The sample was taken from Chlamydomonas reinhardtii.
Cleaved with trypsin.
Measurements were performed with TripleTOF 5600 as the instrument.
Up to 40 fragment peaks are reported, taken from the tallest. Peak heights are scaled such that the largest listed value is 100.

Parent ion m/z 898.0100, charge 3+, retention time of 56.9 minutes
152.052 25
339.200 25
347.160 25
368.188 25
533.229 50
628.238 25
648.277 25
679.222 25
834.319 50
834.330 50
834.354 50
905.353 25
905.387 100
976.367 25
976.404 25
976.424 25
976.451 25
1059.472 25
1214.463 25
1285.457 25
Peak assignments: y3 = 347.160; y5 = 533.229; y8 = 834.319; y9 = 905.353; y10 = 976.404; b7-H3PO4 = 628.238
First choice: AGGM(+15.99)PS(+79.97)EEDDEAAAAAM(+15.99)AAGEDGEGDR
Probability correct: 60%